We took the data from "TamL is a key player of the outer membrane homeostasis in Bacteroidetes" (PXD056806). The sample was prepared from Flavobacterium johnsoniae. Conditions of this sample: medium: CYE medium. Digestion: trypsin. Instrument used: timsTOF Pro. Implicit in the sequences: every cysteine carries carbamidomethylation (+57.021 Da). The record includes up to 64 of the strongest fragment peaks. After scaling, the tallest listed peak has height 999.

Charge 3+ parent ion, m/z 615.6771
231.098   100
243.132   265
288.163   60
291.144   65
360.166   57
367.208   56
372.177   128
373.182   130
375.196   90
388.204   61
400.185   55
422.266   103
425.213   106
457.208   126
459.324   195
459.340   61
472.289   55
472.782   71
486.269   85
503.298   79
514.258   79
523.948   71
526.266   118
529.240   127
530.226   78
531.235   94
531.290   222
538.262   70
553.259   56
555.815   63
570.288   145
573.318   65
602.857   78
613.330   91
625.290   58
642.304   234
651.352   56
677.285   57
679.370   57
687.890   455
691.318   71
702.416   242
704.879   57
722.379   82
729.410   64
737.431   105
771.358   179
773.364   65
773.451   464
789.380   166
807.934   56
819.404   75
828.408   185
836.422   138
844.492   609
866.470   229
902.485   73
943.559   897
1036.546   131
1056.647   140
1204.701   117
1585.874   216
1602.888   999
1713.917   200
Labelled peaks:
459.324  y4+
702.416  y6+
773.451  y7+
844.492  y8+
943.559  y9+
472.289  y9++
1056.647  y10+
687.890  y13++
737.431  y14++
1602.888  y15+
866.470  y16++
243.132  b2+
372.177  b3+
642.304  b6+
789.380  b7+
679.370  y13-NH3++
1585.874  y15-NH3+
1713.917  y16-H2O+
625.290  b6-NH3+
771.358  b7-H2O+
400.185  EVGN internal
Rank 1: IEEVGNFLVAANEALKK (0.99)
Modifications: none; Calculated monoisotopic mass: 1844.0044 Da; Error: +2.8 ppm; Explained intensity: 61%; Bond coverage: 11 of 16; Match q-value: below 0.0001; Residues whose order the peaks leave open: G5-N6, N12-E13, A14-K17